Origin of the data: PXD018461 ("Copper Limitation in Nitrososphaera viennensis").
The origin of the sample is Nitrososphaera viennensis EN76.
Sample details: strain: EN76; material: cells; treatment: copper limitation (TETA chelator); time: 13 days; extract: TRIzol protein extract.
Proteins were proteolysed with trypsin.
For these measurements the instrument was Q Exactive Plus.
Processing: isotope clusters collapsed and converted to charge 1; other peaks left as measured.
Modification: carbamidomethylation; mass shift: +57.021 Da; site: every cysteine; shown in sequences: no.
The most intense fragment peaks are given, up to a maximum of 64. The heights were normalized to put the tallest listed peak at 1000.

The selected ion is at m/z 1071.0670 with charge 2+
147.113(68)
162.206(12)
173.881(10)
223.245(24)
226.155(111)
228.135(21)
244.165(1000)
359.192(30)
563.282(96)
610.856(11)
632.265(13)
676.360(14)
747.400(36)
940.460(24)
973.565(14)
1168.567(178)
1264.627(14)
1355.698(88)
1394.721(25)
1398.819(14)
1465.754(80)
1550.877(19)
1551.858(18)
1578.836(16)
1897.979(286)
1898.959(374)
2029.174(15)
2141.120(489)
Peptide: RYTYENILDIIAIGFDPK
Estimated confidence: 0.90
Mods: none
Elemental formula: C100H153N23O29
Mass error: -0.5 ppm
Share of listed intensity explained: 81%
Bonds covered: 8 of 17
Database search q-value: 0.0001
Taxon: Nitrososphaera viennensis
Precursor neutral mass: 2140.119 Da
Order taken from the database: R1-I7, L8-D9, G14-F15
Interpreted peaks: [(147.113, "y1"), (226.155, "y2-H2O"), (228.135, "NI internal"), (244.165, "y2"), (359.192, "y3"), (563.282, "y5"), (676.360, "y6"), (747.400, "y7"), (940.460, "b7"), (973.565, "y9"), (1168.567, "b9"), (1264.627, "b10-NH3"), (1394.721, "b11"), (1465.754, "b12"), (1578.836, "b13"), (1897.979, "b16"), (2141.120, "parent")]